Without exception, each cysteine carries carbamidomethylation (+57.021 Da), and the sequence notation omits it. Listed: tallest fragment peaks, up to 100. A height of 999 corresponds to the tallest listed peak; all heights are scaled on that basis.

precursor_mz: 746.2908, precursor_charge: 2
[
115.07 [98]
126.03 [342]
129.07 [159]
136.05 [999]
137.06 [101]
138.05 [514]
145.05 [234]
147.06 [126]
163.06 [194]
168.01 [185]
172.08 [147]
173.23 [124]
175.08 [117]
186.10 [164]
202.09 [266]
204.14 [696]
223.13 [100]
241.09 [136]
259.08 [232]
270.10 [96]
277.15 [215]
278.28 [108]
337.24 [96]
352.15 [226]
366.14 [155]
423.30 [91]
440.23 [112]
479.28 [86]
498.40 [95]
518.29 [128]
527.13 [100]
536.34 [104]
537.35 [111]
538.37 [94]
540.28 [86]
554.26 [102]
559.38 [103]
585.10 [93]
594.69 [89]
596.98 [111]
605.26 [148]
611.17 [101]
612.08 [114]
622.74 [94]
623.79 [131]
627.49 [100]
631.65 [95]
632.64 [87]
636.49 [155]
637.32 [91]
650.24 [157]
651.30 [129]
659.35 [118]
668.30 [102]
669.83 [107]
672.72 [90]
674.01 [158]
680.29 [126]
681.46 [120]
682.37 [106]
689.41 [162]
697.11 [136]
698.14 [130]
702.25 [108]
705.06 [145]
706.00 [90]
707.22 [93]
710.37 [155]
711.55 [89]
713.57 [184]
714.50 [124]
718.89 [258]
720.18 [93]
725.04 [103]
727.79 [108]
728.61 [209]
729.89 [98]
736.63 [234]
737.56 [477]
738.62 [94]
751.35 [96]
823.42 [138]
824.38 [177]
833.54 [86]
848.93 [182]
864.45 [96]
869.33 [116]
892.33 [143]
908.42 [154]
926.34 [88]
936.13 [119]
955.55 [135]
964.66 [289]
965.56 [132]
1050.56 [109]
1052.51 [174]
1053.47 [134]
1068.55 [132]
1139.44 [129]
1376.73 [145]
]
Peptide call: GGSGGSYGGGGSGGGYGGGS 99%
Modified residues: none | Calculated mass: 1490.5658 Da | Precursor mass error: +0.8 ppm | Share of listed intensity explained: 25% | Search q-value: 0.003 | Protein match: Keratin, type I cytoskeletal 9 (KRT9, P35527) | Residues: 491-510 | Precursor neutral mass: 1490.567 Da | Termini: one end was not made by the enzyme
Assigned peaks: 115.07 = b2 | 136.05 = imm Y | 145.05 = y2-H2O | 163.06 = y2 | 202.09 = b3 | 241.09 = b4-H2O | 259.08 = b4 | 277.15 = y4 | 440.23 = y5 | 554.26 = y7 | 605.26 = b8-H2O | 611.17 = y8 | 680.29 = b9 | 737.56 = prec-H2O^2 | 869.33 = y12 | 926.34 = y13 | 1052.51 = b15 | 1053.47 = b15 M+1

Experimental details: Species: Homo sapiens. Conditions of this sample: material: neuron-derived exosomes from blood plasma; extract: L1CAM immunocapture, S-trap tryptic digest. Proteolysis: trypsin. Instrument = Orbitrap Fusion; fragmentation = HCD. Fragments were measured at unit resolution, so match them within 0.5 m/z.